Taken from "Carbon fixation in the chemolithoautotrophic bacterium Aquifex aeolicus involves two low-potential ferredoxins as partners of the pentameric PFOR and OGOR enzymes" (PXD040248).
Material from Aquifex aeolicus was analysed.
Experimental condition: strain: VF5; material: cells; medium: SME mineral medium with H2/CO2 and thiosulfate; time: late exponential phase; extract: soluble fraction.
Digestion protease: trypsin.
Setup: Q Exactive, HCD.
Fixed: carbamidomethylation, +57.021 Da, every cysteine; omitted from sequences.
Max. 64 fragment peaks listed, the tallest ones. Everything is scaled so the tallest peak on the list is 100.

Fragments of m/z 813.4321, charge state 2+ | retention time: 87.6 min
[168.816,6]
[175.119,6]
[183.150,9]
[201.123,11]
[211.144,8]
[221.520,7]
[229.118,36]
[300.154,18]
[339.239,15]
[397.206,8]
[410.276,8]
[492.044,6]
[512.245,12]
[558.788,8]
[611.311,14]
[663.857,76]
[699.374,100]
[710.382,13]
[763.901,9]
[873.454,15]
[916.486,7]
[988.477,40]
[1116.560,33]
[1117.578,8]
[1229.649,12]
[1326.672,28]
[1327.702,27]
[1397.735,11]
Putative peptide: VEAPLKDYVVYSSR
Confidence: very high
Modified residues: none; Chemical formula: C74H116N18O23; Theoretical neutral mass: 1624.8461 Da; Precursor mass error: +2.2 ppm; Share of listed intensity explained: 85%; Protein match: FAD dependent oxidoreductase domain-containing protein (aq_707, O66924); Location: 223-236; Species: Aquifex aeolicus; Order taken from the database: Y11-S13
Labelled peaks:
| m/z | ion |
|---|---|
| 175.12 | y_1 |
| 183.15 | int(PL-CO) |
| 201.12 | a_2 |
| 211.14 | int(PL) |
| 229.12 | b_2 |
| 300.15 | b_3 |
| 339.24 | int(PLK) |
| 397.21 | b_4 |
| 410.28 | int(APLK) |
| 512.25 | y_4 |
| 558.79 | y_9++ |
| 611.31 | y_5 |
| 663.86 | y_11++ |
| 699.37 | y_12++ |
| 710.38 | y_6 |
| 763.90 | y_13++ |
| 873.45 | y_7 |
| 916.49 | b_8 |
| 988.48 | y_8 |
| 1116.56 | y_9 |
| 1229.65 | y_10 |
| 1397.74 | y_12 |